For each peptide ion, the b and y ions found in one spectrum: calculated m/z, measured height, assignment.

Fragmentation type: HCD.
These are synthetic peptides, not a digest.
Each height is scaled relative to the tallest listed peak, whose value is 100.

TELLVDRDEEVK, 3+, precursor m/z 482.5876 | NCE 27
mass_to_charge=147.113; RelativeIntensity=7; annotation=y1
mass_to_charge=231.098; RelativeIntensity=33; annotation=b2
mass_to_charge=246.181; RelativeIntensity=12; annotation=y2
mass_to_charge=344.182; RelativeIntensity=5; annotation=b3
mass_to_charge=388.201; RelativeIntensity=1; annotation=y6++
mass_to_charge=445.714; RelativeIntensity=3; annotation=y7++
mass_to_charge=495.249; RelativeIntensity=15; annotation=y8++
mass_to_charge=504.266; RelativeIntensity=2; annotation=y4
mass_to_charge=551.791; RelativeIntensity=31; annotation=y9++
mass_to_charge=608.333; RelativeIntensity=100; annotation=y10++
mass_to_charge=672.854; RelativeIntensity=16; annotation=y11++
mass_to_charge=989.490; RelativeIntensity=1; annotation=y8

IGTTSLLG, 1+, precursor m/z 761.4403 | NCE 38
mass_to_charge=171.113; RelativeIntensity=30; annotation=b2
mass_to_charge=189.123; RelativeIntensity=41; annotation=y2
mass_to_charge=272.160; RelativeIntensity=43; annotation=b3
mass_to_charge=302.207; RelativeIntensity=9; annotation=y3
mass_to_charge=373.208; RelativeIntensity=20; annotation=b4
mass_to_charge=389.239; RelativeIntensity=5; annotation=y4
mass_to_charge=460.240; RelativeIntensity=100; annotation=b5
mass_to_charge=490.287; RelativeIntensity=2; annotation=y5
mass_to_charge=573.324; RelativeIntensity=52; annotation=b6
mass_to_charge=686.408; RelativeIntensity=7; annotation=b7

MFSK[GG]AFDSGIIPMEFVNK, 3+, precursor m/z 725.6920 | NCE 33
mass_to_charge=147.113; RelativeIntensity=5; annotation=y1
mass_to_charge=254.150; RelativeIntensity=1; annotation=y4++
mass_to_charge=261.156; RelativeIntensity=13; annotation=y2
mass_to_charge=279.116; RelativeIntensity=6; annotation=b2
mass_to_charge=360.224; RelativeIntensity=7; annotation=y3
mass_to_charge=432.718; RelativeIntensity=35; annotation=y7++
mass_to_charge=471.213; RelativeIntensity=2; annotation=b7++
mass_to_charge=489.260; RelativeIntensity=4; annotation=y8++
mass_to_charge=507.293; RelativeIntensity=10; annotation=y4
mass_to_charge=543.240; RelativeIntensity=2; annotation=b9++
mass_to_charge=599.782; RelativeIntensity=1; annotation=b10++
mass_to_charge=608.286; RelativeIntensity=3; annotation=b4
mass_to_charge=636.335; RelativeIntensity=13; annotation=y5
mass_to_charge=679.323; RelativeIntensity=5; annotation=b5
mass_to_charge=767.376; RelativeIntensity=13; annotation=y6
mass_to_charge=826.392; RelativeIntensity=5; annotation=b6
mass_to_charge=864.428; RelativeIntensity=100; annotation=y7
mass_to_charge=941.419; RelativeIntensity=2; annotation=b7
mass_to_charge=977.512; RelativeIntensity=12; annotation=y8
mass_to_charge=1028.451; RelativeIntensity=2; annotation=b8
mass_to_charge=1085.472; RelativeIntensity=18; annotation=b9
mass_to_charge=1198.556; RelativeIntensity=18; annotation=b10
mass_to_charge=1311.640; RelativeIntensity=2; annotation=b11

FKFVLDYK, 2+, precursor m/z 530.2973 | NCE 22
mass_to_charge=147.113; RelativeIntensity=3; annotation=y1
mass_to_charge=276.171; RelativeIntensity=45; annotation=b2
mass_to_charge=310.176; RelativeIntensity=74; annotation=y2
mass_to_charge=423.239; RelativeIntensity=8; annotation=b3
mass_to_charge=425.203; RelativeIntensity=4; annotation=y3
mass_to_charge=456.763; RelativeIntensity=12; annotation=y7++
mass_to_charge=522.307; RelativeIntensity=5; annotation=b4
mass_to_charge=538.287; RelativeIntensity=7; annotation=y4
mass_to_charge=635.392; RelativeIntensity=3; annotation=b5
mass_to_charge=637.356; RelativeIntensity=15; annotation=y5
mass_to_charge=750.419; RelativeIntensity=57; annotation=b6
mass_to_charge=784.424; RelativeIntensity=100; annotation=y6
mass_to_charge=912.519; RelativeIntensity=2; annotation=y7
mass_to_charge=913.482; RelativeIntensity=3; annotation=b7

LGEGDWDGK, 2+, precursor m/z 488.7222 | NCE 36
mass_to_charge=147.113; RelativeIntensity=29; annotation=y1
mass_to_charge=171.113; RelativeIntensity=46; annotation=b2
mass_to_charge=204.134; RelativeIntensity=89; annotation=y2
mass_to_charge=300.155; RelativeIntensity=2; annotation=b3
mass_to_charge=319.161; RelativeIntensity=69; annotation=y3
mass_to_charge=505.241; RelativeIntensity=58; annotation=y4
mass_to_charge=620.267; RelativeIntensity=12; annotation=y5
mass_to_charge=677.289; RelativeIntensity=55; annotation=y6
mass_to_charge=806.332; RelativeIntensity=28; annotation=y7
mass_to_charge=863.353; RelativeIntensity=100; annotation=y8

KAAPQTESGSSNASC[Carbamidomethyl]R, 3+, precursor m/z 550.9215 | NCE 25
mass_to_charge=271.176; RelativeIntensity=43; annotation=b3
mass_to_charge=335.150; RelativeIntensity=7; annotation=y2
mass_to_charge=347.650; RelativeIntensity=8; annotation=y6++
mass_to_charge=391.167; RelativeIntensity=7; annotation=y7++
mass_to_charge=407.209; RelativeIntensity=7; annotation=b8++
mass_to_charge=422.182; RelativeIntensity=100; annotation=y3
mass_to_charge=463.193; RelativeIntensity=10; annotation=y9++
mass_to_charge=479.235; RelativeIntensity=14; annotation=b10++
mass_to_charge=493.219; RelativeIntensity=73; annotation=y4
mass_to_charge=496.288; RelativeIntensity=29; annotation=b5
mass_to_charge=578.238; RelativeIntensity=10; annotation=y11++
mass_to_charge=597.336; RelativeIntensity=14; annotation=b6
mass_to_charge=607.262; RelativeIntensity=58; annotation=y5
mass_to_charge=615.291; RelativeIntensity=27; annotation=b13++
mass_to_charge=690.794; RelativeIntensity=10; annotation=y13++
mass_to_charge=694.294; RelativeIntensity=38; annotation=y6
mass_to_charge=726.378; RelativeIntensity=37; annotation=b7
mass_to_charge=781.326; RelativeIntensity=12; annotation=y7
mass_to_charge=813.410; RelativeIntensity=25; annotation=b8
mass_to_charge=838.347; RelativeIntensity=31; annotation=y8
mass_to_charge=870.432; RelativeIntensity=24; annotation=b9
mass_to_charge=925.379; RelativeIntensity=48; annotation=y9
mass_to_charge=957.464; RelativeIntensity=13; annotation=b10

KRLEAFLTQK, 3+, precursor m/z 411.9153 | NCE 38
mass_to_charge=147.113; RelativeIntensity=72; annotation=y1
mass_to_charge=264.169; RelativeIntensity=7; annotation=b4++
mass_to_charge=275.171; RelativeIntensity=33; annotation=y2
mass_to_charge=285.203; RelativeIntensity=17; annotation=b2
mass_to_charge=299.687; RelativeIntensity=7; annotation=b5++
mass_to_charge=373.221; RelativeIntensity=9; annotation=b6++
mass_to_charge=376.219; RelativeIntensity=100; annotation=y3
mass_to_charge=398.287; RelativeIntensity=7; annotation=b3
mass_to_charge=489.303; RelativeIntensity=41; annotation=y4
mass_to_charge=527.330; RelativeIntensity=70; annotation=b4
mass_to_charge=598.367; RelativeIntensity=65; annotation=b5
mass_to_charge=636.372; RelativeIntensity=13; annotation=y5
mass_to_charge=707.409; RelativeIntensity=4; annotation=y6
mass_to_charge=745.436; RelativeIntensity=46; annotation=b6
mass_to_charge=858.520; RelativeIntensity=7; annotation=b7

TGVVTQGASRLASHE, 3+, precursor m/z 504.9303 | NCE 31
mass_to_charge=148.060; RelativeIntensity=14; annotation=y1
mass_to_charge=159.076; RelativeIntensity=26; annotation=b2
mass_to_charge=258.145; RelativeIntensity=35; annotation=b3
mass_to_charge=285.119; RelativeIntensity=10; annotation=y2
mass_to_charge=357.213; RelativeIntensity=4; annotation=b4
mass_to_charge=372.151; RelativeIntensity=7; annotation=y3
mass_to_charge=443.188; RelativeIntensity=2; annotation=y4
mass_to_charge=464.236; RelativeIntensity=13; annotation=y9++
mass_to_charge=528.265; RelativeIntensity=23; annotation=y10++
mass_to_charge=556.273; RelativeIntensity=2; annotation=y5
mass_to_charge=578.789; RelativeIntensity=100; annotation=y11++
mass_to_charge=628.323; RelativeIntensity=97; annotation=y12++
mass_to_charge=643.341; RelativeIntensity=1; annotation=b7
mass_to_charge=677.857; RelativeIntensity=19; annotation=y13++
mass_to_charge=706.368; RelativeIntensity=21; annotation=y14++
mass_to_charge=799.406; RelativeIntensity=4; annotation=y7
mass_to_charge=870.443; RelativeIntensity=3; annotation=y8
mass_to_charge=927.464; RelativeIntensity=15; annotation=y9
mass_to_charge=1055.523; RelativeIntensity=5; annotation=y10
mass_to_charge=1156.571; RelativeIntensity=3; annotation=y11